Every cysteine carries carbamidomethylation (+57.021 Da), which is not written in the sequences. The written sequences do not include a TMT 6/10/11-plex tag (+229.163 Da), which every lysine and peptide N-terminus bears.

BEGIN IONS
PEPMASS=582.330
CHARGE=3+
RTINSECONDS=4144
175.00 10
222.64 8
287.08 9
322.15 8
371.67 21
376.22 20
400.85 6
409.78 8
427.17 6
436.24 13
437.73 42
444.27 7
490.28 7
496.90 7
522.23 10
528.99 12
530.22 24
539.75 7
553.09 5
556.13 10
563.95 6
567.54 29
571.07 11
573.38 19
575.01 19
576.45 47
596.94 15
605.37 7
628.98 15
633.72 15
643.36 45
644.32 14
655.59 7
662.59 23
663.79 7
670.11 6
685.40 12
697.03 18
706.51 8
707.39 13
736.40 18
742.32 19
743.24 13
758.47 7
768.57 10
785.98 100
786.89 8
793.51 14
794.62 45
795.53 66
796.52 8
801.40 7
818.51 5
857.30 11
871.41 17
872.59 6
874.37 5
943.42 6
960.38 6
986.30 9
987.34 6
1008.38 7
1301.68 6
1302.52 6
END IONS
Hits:
- TAQLVEATEELRR (prob. 0.99)
Elemental formula: C71[13C]4H130N21[15N]O25 | Explained intensity: 44% | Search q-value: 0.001 | From protein: Laminin subunit beta-2 (LAMB2, P55268) | Location: 1255-1267 | Precursor neutral mass: 1743.968 Da | Peptide ends: one end was not made by the enzyme
Peak annotations: {"175.00": "y1", "444.27": "y3", "222.64": "y3++", "573.38": "y4", "287.08": "y4++", "874.37": "y7", "437.73": "y7++", "530.22": "b3", "643.36": "b4", "322.15": "b4++", "742.32": "b5", "371.67": "b5++", "871.41": "b6", "436.24": "b6++", "522.23": "b8++", "1301.68": "b10", "785.98": "b12++", "576.45": "parent-H2O+++", "644.32": "b4 iso1", "872.59": "b6 iso1"}

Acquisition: Organism of origin: Homo sapiens. The sample was digested using trypsin. Precursors were fragmented using CID; instrument: Orbitrap Fusion. Low-resolution MS/MS; allow 0.5 m/z on fragment masses.